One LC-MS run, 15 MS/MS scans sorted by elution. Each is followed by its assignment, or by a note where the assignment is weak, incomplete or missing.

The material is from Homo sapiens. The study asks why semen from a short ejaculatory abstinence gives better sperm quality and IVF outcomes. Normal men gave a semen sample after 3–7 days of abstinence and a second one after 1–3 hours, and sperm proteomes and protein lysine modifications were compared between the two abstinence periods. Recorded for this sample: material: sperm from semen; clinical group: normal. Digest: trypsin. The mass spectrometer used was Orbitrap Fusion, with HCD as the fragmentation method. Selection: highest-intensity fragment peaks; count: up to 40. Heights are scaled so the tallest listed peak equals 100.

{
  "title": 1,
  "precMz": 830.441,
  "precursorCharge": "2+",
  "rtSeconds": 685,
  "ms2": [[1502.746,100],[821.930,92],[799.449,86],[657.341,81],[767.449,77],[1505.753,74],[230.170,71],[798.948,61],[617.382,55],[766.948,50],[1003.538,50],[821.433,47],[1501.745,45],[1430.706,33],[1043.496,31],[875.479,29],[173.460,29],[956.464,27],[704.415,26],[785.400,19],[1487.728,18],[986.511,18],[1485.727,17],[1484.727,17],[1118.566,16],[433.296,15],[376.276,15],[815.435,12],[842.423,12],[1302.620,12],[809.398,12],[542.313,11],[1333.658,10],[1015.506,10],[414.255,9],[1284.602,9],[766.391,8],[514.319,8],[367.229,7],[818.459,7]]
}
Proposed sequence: [TMT6plex]-PSQDQGNSPSGK[TMT6plex] - high, 99%
Chemical formula: C63[13C]8H116N18[15N]2O25
Identified fragments:
821.930  parent-NH3++
657.341  b4
230.170  cleaved tag
617.382  y4
1003.538  y8
821.433  parent-H2O++
1043.496  b8
875.479  y7
956.464  b7
704.415  y5
785.400  b5
986.511  y8-NH3
1118.566  y9
433.296  y2
376.276  y1
842.423  b6
542.313  b3
1333.658  y11
1015.506  a8
414.255  b2
1284.602  b11
514.319  a3
818.459  y6

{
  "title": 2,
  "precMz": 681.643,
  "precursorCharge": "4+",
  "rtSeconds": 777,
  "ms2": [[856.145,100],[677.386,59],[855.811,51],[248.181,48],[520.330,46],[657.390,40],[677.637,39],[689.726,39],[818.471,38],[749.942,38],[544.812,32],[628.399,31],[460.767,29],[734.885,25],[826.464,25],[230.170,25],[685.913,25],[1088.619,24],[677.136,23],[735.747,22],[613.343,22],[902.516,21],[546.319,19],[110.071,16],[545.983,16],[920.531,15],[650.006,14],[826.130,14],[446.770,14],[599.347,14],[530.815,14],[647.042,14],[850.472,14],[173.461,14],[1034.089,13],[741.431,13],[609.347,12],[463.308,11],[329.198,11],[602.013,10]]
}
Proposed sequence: [TMT6plex]-VQTSLC[Carbamidomethyl]PAHQDK[TMT6plex]LQHGSK[TMT6plex] via the M+2 peak - medium, 80%
Identified fragments:
520.330  y3
657.390  y4
818.471  y10++
749.942  y9++
628.399  y7++
230.170  cleaved tag
685.913  y8++
902.516  y12++
546.319  y10+++ isotope
110.071  imm(H)
545.983  y10+++
741.431  b5-NH3
463.308  y2
329.198  y4++
602.013  y12+++

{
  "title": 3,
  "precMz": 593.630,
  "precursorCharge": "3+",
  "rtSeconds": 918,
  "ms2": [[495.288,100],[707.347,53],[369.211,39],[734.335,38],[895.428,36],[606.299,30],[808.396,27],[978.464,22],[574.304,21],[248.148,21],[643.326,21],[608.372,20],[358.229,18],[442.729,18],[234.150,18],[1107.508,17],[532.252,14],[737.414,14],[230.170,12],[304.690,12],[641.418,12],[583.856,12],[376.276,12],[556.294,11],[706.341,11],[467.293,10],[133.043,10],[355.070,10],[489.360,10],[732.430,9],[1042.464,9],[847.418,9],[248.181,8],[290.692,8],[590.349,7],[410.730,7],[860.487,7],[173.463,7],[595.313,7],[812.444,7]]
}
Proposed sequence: [TMT6plex]-QHIEM[Oxidation]STTGW[Dioxidation]VGR - fairly high, 85%
Chemical formula: C72[13C]4H120N21[15N]O25S
Identified fragments:
495.288  b2
707.347  y6
369.211  b4++
895.428  y8
606.299  y5
808.396  y7
978.464  y9-CH4SO
248.148  b2++
608.372  b3
358.229  b1
442.729  b5++
1107.508  y10-CH4SO
532.252  y4-NH3
737.414  b4
230.170  cleaved tag
304.690  b3++
467.293  a2
1042.464  y9

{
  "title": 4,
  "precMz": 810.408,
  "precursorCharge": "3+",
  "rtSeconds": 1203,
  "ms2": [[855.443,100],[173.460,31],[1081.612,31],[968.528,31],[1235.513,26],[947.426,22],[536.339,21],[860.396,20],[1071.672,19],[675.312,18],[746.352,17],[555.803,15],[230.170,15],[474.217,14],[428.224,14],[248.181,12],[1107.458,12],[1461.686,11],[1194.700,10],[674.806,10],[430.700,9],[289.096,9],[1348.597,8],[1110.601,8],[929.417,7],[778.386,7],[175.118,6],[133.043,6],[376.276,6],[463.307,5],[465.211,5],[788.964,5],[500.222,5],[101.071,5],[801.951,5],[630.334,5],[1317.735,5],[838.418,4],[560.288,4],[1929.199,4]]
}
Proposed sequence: [TMT6plex]-N[Deamidated]TNDANSC[Carbamidomethyl]QIIIPQNQVNR - low, 60%; else [TMT6plex]-NTN[Deamidated]DANSC[Carbamidomethyl]QIIIPQNQVNR - low, 40%
Too few site-determining ions to place the modification firmly.
Identified fragments (best match):
855.443  y7
1081.612  y9
968.528  y8
1235.513  b9
947.426  b7
860.396  b6
675.312  b4
746.352  b5
230.170  cleaved tag
428.224  y7++
1107.458  b8
1461.686  b11
1194.700  y10
289.096  internal C[Carbamidomethyl]Q
1348.597  b10
929.417  b7-H2O
175.118  y1
133.043  imm(C(cam))
101.071  imm(Q)
630.334  y5
838.418  y7-NH3
560.288  b3

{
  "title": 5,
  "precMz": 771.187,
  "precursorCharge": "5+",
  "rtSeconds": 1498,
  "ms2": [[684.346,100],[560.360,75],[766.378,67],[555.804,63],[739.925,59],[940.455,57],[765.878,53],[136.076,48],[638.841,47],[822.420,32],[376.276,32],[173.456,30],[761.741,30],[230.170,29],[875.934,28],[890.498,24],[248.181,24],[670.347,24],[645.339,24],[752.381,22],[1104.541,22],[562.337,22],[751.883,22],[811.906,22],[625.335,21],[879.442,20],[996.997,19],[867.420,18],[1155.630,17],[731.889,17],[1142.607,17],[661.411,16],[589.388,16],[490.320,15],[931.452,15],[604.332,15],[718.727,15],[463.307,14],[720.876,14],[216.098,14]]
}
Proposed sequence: [TMT6plex]-K[TMT6plex]AYC[Carbamidomethyl]EPC[Carbamidomethyl]YINTLEQC[Carbamidomethyl]NVC[Carbamidomethyl]SK[TMT6plex]PIMER via the M+1 peak - high, 99%
Chemical formula: C156[13C]12H271N40[15N]3O49S5
Identified fragments:
684.346  b7++
766.378  b8++ isotope
555.804  b5++
940.455  y13++
765.878  b8++
136.076  imm(Y)
822.420  b9++
230.170  cleaved tag
875.934  y12++
645.339  y5
1104.541  y16++
811.906  y11++
625.335  y8++
879.442  b10++
996.997  y14++
867.420  y12-NH3++
731.889  y10++
931.452  y13-H2O++
604.332  b6++
216.098  internal NT

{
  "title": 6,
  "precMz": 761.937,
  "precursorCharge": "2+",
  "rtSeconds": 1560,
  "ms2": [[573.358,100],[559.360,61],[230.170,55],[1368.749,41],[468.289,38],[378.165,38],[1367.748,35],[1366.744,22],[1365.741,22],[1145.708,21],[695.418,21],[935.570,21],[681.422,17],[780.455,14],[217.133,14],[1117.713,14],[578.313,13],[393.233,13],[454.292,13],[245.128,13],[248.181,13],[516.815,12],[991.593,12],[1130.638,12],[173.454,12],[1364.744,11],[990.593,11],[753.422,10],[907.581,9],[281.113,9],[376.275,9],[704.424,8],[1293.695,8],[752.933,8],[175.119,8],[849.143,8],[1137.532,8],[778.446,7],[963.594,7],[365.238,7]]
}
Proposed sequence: [TMT6plex]-YGQK[TMT6plex]PLPFD - high, 99%
Chemical formula: C67[13C]8H113N13[15N]2O18
Identified fragments:
573.358  b6++
230.170  cleaved tag
468.289  b4++
378.165  y3
1145.708  b6
695.418  b8++
935.570  b4
217.133  internal PF-CO
1117.713  a6
578.313  b3
393.233  b1
245.128  internal PF
516.815  b5++
1130.638  y8
753.422  parent-NH3++
907.581  a4
281.113  y2
752.933  parent-H2O++
365.238  a1

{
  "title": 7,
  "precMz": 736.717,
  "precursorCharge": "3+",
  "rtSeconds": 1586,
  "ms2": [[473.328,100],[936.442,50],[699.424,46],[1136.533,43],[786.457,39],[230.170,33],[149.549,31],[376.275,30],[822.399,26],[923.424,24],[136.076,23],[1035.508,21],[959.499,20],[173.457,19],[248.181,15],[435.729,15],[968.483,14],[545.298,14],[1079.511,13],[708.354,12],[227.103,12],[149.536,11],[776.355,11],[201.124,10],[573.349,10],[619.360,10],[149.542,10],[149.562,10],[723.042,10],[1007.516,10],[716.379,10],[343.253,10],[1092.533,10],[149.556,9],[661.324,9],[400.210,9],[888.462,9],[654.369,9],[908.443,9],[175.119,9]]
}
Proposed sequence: [TMT6plex]-WEYNNVGTDLSPEPK[TMT6plex] via the M+1 peak - high, 99%
Chemical formula: C94[13C]8H153N21[15N]2O31
Identified fragments:
473.328  y2
936.442  b5
699.424  y4
786.457  y5
230.170  cleaved tag
376.275  y1
822.399  b4
136.076  imm(Y)
1035.508  b6
708.354  b3
227.103  internal PE
201.124  internal LS
1007.516  a6
1092.533  b7
908.443  a5

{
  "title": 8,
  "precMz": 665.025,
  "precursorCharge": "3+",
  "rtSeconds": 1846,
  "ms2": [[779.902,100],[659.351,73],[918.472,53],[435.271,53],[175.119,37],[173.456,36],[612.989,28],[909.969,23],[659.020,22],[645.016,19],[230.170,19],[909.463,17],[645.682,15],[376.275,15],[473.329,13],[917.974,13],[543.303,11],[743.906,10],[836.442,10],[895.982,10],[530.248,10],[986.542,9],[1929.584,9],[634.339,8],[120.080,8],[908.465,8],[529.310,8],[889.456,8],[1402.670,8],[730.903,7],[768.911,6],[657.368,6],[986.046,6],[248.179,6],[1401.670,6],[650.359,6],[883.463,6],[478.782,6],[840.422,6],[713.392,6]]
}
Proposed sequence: [TMT6plex]-AK[TMT6plex]FEELNMDLFR and a sodium ion in place of a proton (+21.982 Da), position not fixed by the fragments - very low, 35%
Identified fragments:
779.902  b9++
659.351  parent-NH3+++
435.271  y3
175.119  y1
909.969  b11++
659.020  parent-H2O+++
230.170  cleaved tag
543.303  b5++
836.442  b10++
530.248  y8++
120.080  imm(F)
908.465  y7

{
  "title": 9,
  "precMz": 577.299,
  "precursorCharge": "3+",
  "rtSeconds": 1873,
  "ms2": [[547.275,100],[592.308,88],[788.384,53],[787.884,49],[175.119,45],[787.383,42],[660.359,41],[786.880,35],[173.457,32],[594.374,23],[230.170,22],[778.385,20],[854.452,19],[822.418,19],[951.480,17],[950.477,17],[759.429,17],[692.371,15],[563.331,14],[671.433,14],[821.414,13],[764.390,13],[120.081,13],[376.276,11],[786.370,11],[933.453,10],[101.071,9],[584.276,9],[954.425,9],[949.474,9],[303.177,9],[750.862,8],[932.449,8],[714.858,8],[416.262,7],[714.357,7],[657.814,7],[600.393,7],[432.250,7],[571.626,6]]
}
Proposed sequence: [TMT6plex]-AMDLVQEEFLQR + a sodium ion in place of a proton (+21.982 Da) (site open) - fairly high, 90%
Identified fragments:
547.275  b3
592.308  y9++
175.119  y1
660.359  b4
230.170  cleaved tag
759.429  b5
692.371  y5
563.331  y4
120.081  imm(F)
101.071  imm(Q)
954.425  y7-NH3
303.177  y2
416.262  y3
432.250  b2
571.626  parent-NH3+++

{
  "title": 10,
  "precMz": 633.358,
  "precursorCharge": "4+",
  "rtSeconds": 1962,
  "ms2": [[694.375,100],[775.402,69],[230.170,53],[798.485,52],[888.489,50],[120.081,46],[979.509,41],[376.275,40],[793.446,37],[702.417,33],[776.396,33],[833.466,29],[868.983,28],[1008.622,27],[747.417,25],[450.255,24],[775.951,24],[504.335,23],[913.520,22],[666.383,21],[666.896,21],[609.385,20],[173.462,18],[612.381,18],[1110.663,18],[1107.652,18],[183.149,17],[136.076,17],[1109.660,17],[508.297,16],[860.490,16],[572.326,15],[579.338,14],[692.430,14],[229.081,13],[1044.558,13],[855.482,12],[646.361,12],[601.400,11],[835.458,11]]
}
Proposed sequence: [TMT6plex]-YGPFVADFADK[TMT6plex]LNEQK[TMT6plex] via the M+1 peak - high, 99%
Chemical formula: C109[13C]12H184N23[15N]3O32
Identified fragments:
694.375  b4
230.170  cleaved tag
120.081  imm(F)
979.509  b7
376.275  y1
793.446  b5
702.417  y8++
833.466  y10++
868.983  y11++
747.417  y4
450.255  b2
775.951  y9++
504.335  y2
666.383  a4
666.896  y7++
609.385  y6++
136.076  imm(Y)
835.458  b11++

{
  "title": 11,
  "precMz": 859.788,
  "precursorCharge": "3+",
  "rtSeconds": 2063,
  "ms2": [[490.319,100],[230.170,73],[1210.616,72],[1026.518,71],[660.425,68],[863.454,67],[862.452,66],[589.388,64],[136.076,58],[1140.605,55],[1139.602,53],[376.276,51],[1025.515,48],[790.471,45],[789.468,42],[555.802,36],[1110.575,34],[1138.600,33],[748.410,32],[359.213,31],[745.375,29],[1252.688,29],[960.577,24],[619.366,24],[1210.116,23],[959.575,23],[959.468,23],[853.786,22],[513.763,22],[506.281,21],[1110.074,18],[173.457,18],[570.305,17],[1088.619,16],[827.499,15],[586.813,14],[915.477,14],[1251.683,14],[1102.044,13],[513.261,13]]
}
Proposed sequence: [TMT6plex]-EFLENYLLTDEGLEAVNK[TMT6plex] with a sodium ion in place of a proton (+21.982 Da); the site is not settled - fairly high, 90%
Identified fragments:
490.319  y2
230.170  cleaved tag
660.425  y4
863.454  b5 isotope
862.452  b5
589.388  y3
136.076  imm(Y)
376.276  y1
1025.515  b6
789.468  y5
555.802  y8++
1110.575  y17++ isotope
1138.600  b7
748.410  b4
359.213  b1
960.577  y7 isotope
619.366  b3
959.575  y7
853.786  parent-H2O+++
506.281  b2
1110.074  y17++
915.477  y14++
1251.683  b8

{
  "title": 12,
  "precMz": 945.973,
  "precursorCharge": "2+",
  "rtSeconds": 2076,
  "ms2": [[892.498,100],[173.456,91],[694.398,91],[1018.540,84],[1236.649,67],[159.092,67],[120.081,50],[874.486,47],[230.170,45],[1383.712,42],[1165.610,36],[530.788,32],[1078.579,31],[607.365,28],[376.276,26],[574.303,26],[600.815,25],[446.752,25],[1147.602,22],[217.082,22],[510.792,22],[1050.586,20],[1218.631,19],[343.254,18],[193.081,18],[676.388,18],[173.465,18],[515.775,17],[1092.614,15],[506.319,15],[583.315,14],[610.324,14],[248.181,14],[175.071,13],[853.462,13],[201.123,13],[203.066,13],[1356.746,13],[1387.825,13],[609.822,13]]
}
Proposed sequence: [TMT6plex]-IYTSPTWSAFVTDSS - high, 99%
Chemical formula: C84[13C]4H128N17[15N]O28
Identified fragments:
892.498  b6
694.398  b4
1236.649  b9
159.092  imm(W)
120.081  imm(F)
874.486  b6-H2O
230.170  cleaved tag
1383.712  b10
1165.610  b8
1078.579  b7
607.365  b3
1147.602  b8-H2O
217.082  internal TD
1050.586  a7
1218.631  b9-H2O
343.254  b1
193.081  y2
676.388  b4-H2O
506.319  b2
175.071  y2-H2O
201.123  internal VT
203.066  internal DS

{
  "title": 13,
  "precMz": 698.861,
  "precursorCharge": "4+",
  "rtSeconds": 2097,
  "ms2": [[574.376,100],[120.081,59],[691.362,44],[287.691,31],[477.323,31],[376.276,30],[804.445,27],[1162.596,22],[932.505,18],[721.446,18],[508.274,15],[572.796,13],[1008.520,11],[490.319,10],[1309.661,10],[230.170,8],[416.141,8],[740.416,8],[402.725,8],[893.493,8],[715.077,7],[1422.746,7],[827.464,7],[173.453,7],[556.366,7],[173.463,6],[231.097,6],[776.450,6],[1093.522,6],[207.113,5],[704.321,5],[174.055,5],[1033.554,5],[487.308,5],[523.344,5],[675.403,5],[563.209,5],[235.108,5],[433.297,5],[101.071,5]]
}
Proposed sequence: [TMT6plex]-VSGW[Dioxidation]LQTEFLSFQDGDFPTK[TMT6plex] - fairly high, 85%
Chemical formula: C123[13C]8H192N26[15N]2O39
Identified fragments:
574.376  y3
120.081  imm(F)
691.362  b4
287.691  y3++
477.323  y2
376.276  y1
804.445  b5
1162.596  b8
932.505  b6
721.446  y4
1008.520  y7
1309.661  b9
230.170  cleaved tag
416.141  internal QDGD
893.493  y6
1422.746  b10
556.366  y3-H2O
231.097  internal TE
776.450  a5
207.113  internal SF-CO
1033.554  b7
235.108  internal SF
101.071  imm(Q)

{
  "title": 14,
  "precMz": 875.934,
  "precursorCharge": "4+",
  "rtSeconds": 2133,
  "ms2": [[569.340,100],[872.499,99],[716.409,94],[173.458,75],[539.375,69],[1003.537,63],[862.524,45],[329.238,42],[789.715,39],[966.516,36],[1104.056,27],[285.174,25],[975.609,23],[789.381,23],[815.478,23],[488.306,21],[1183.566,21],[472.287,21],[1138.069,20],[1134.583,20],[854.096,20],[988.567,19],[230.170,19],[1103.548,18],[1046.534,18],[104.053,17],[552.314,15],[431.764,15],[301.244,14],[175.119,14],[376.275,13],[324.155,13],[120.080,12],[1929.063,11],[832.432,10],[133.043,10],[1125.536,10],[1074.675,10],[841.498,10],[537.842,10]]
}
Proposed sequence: [TMT6plex]-VPLPPELVEQFGHMQC[Carbamidomethyl]NC[Carbamidomethyl]MMGVFPPISR via the M+1 peak - high, 99%
Chemical formula: C152[13C]4H244N39[15N]O41S5
Identified fragments:
569.340  y5
872.499  y8
716.409  y6
539.375  b3
1003.537  y9
862.524  b6
329.238  b1
966.516  b15++
1104.056  b17++ isotope
285.174  y5++
975.609  b7
815.478  y7
1183.566  b18++
472.287  y4
1134.583  y10
230.170  cleaved tag
1103.548  b17++
1046.534  b16++
104.053  imm(M)
552.314  y5-NH3
301.244  a1
175.119  y1
324.155  internal PPE
120.080  imm(F)
133.043  imm(C(cam))
1074.675  b8

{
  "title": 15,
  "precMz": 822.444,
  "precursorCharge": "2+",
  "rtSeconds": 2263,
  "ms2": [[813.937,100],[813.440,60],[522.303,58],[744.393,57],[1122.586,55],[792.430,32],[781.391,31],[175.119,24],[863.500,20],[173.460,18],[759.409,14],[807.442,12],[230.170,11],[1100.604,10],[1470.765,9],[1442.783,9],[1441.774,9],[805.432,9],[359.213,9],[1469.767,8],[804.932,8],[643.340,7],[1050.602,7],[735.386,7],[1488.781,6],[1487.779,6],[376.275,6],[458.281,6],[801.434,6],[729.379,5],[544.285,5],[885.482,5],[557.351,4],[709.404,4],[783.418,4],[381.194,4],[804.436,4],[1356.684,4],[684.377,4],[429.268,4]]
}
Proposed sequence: [TMT6plex]-EVVSDLIDSFLR + a sodium ion in place of a proton (+21.982 Da) (site open) - fairly high, 90%
Identified fragments:
813.937  parent-NH3++
813.440  parent-H2O++
522.303  y4
1122.586  b8
781.391  b5
175.119  y1
863.500  y7
230.170  cleaved tag
1470.765  b11 isotope
1442.783  a11 isotope
1441.774  a11
359.213  b1
1469.767  b11
643.340  y11++
458.281  b2
557.351  b3
1356.684  b10